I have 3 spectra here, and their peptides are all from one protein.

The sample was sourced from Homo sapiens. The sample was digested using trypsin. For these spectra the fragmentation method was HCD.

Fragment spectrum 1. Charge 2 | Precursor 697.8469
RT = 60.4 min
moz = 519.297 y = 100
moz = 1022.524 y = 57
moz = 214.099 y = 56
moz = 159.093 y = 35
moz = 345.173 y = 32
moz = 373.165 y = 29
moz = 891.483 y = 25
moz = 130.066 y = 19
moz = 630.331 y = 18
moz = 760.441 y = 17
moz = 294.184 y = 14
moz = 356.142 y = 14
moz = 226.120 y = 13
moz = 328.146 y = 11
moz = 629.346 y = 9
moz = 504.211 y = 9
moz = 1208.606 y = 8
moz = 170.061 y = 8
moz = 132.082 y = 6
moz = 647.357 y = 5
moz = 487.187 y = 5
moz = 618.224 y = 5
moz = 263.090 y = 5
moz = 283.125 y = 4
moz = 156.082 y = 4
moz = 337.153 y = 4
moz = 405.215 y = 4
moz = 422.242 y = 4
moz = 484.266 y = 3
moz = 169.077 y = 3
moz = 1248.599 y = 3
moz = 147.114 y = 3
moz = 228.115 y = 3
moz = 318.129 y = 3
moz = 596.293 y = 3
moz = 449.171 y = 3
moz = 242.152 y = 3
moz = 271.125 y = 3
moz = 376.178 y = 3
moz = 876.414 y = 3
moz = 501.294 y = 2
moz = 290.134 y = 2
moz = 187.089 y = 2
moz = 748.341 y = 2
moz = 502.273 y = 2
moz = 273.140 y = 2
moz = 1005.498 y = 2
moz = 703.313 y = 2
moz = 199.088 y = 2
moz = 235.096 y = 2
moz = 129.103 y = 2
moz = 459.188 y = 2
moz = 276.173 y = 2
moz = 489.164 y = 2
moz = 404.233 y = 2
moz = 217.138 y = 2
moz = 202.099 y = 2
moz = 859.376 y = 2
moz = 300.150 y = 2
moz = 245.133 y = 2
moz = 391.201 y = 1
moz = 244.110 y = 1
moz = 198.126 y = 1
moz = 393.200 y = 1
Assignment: WWMMLQPQFK (prob. 0.99)
Identified fragments: 147.114 y1 | 294.184 y2 | 422.242 y3 | 519.297 y4 | 647.357 y5 | 760.441 y6 | 891.483 y7 | 1022.524 y8 | 1208.606 y9 | 373.165 b2 | 504.211 b3 | 748.341 b5 | 129.103 y1-H2O | 276.173 y2-H2O | 404.233 y3-H2O | 405.215 y3-NH3 | 502.273 y4-NH3 | 630.331 y5-NH3 | 1005.498 y8-NH3 | 596.293 y9-NH3^2 | 859.376 b6-NH3 | 345.173 a2 | 198.126 int QP-CO | 217.138 int ML-CO | 226.120 int QP | 235.096 int MM-CO | 242.152 int LQ | 245.133 int ML | 263.090 int MM | 290.134 int WM-CO | 318.129 int WM | 376.178 int MML | 449.171 int WMM | 159.093 immonium W

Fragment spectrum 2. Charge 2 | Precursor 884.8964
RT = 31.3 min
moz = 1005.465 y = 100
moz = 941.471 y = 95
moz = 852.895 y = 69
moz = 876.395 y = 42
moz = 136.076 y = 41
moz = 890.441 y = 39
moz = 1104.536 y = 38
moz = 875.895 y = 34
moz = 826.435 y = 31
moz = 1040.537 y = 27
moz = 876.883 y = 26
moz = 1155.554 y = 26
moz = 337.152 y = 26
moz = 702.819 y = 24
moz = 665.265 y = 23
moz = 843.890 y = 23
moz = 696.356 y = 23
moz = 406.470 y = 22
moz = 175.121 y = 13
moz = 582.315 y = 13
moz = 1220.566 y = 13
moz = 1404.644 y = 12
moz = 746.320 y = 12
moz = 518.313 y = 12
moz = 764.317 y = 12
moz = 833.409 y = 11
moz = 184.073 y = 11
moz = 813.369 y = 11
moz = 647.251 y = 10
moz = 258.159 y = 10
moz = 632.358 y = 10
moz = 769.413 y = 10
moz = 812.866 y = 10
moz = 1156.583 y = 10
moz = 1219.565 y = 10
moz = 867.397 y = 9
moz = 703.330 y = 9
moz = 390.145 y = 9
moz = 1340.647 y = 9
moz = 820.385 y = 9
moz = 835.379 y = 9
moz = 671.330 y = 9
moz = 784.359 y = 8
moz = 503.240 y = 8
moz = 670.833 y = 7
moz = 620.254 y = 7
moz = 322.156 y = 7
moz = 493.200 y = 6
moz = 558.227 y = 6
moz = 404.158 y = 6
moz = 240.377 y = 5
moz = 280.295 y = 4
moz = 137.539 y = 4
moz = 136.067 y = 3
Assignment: GSGYGQDVDGHNFIM(ox)R (prob. 0.99)
Identified fragments: 175.121 y1 | 322.156 y2 | 582.315 y4 | 696.356 y5 | 833.409 y6 | 890.441 y7 | 1005.465 y8 | 503.240 y8^2 | 1104.536 y9 | 1219.565 y10 | 1404.644 y12 | 702.819 y12^2 | 784.359 y13^2 | 812.866 y14^2 | 665.265 b7 | 764.317 b8 | 258.159 y2-CH4SO | 518.313 y4-CH4SO | 632.358 y5-CH4SO | 769.413 y6-CH4SO | 826.435 y7-CH4SO | 941.471 y8-CH4SO | 1040.537 y9-CH4SO | 1340.647 y12-CH4SO | 184.073 b3-H2O | 404.158 b5-H2O | 647.251 b7-H2O | 746.320 b8-H2O | 852.895 parent-CH4SO^2 | 875.895 parent-H2O^2 | 876.395 parent-NH3^2 | 136.076 immonium Y | 813.369 y14^2 iso1 | 1220.566 y10 iso1

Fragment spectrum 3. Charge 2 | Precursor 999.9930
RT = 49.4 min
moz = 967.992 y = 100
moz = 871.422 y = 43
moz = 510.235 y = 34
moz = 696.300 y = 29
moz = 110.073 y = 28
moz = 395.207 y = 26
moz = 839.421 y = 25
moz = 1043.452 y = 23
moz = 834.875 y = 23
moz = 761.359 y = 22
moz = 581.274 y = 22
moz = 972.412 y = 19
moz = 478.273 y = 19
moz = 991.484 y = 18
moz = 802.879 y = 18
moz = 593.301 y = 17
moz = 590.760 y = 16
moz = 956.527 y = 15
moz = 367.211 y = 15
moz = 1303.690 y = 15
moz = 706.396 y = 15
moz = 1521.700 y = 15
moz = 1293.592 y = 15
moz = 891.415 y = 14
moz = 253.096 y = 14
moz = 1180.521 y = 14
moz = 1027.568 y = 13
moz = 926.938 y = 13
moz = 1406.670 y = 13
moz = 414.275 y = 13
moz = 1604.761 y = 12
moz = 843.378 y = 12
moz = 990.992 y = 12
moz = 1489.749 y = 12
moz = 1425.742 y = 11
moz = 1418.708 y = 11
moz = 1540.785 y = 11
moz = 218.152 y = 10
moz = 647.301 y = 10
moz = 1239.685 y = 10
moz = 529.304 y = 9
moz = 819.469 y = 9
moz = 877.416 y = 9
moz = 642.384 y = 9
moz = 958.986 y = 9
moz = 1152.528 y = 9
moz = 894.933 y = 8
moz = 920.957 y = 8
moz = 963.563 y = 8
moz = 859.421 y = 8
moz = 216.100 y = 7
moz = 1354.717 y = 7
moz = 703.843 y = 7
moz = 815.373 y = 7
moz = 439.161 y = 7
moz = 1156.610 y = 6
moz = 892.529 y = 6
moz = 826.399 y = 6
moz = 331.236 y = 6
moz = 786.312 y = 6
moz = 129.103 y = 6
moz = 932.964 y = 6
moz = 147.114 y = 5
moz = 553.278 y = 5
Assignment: TGVHDADFEAHIIDM(ox)LAK (prob. 0.99)
Identified fragments: 147.114 y1 | 218.152 y2 | 331.236 y3 | 478.273 y4 | 593.301 y5 | 819.469 y7 | 956.527 y8 | 1027.568 y9 | 1156.610 y10 | 1303.690 y11 | 1418.708 y12 | 1489.749 y13 | 1604.761 y14 | 871.422 y15^2 | 920.957 y16^2 | 395.207 b4 | 510.235 b5 | 581.274 b6 | 696.300 b7 | 843.378 b8 | 972.412 b9 | 1043.452 b10 | 1180.521 b11 | 590.760 b11^2 | 1293.592 b12 | 647.301 b12^2 | 1406.670 b13 | 703.843 b13^2 | 1521.700 b14 | 761.359 b14^2 | 834.875 b15^2 | 891.415 b16^2 | 926.938 b17^2 | 129.103 y1-H2O | 414.275 y4-CH4SO | 529.304 y5-CH4SO | 642.384 y6-CH4SO | 892.529 y8-CH4SO | 963.563 y9-CH4SO | 1239.685 y11-CH4SO | 1354.717 y12-CH4SO | 1425.742 y13-CH4SO | 1540.785 y14-CH4SO | 839.421 y15-CH4SO^2 | 367.211 a4 | 553.278 a6 | 815.373 a8 | 967.992 parent-CH4SO^2 | 990.992 parent-H2O^2 | 991.484 parent-NH3^2 | 253.096 int HD | 439.161 int HDAD | 110.073 immonium H

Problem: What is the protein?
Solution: CMP-N-acetylneuraminate-beta-galactosamide-alpha-2,3-sialyltransferase 2 (ST3GAL2, Q16842).

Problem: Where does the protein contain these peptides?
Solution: WWMMLQPQFK (111-120), GSGYGQDVDGHNFIMR (163-178), TGVHDADFEAHIIDMLAK (323-340).

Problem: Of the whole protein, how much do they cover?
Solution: 44 of 350 amino acid residues (13%).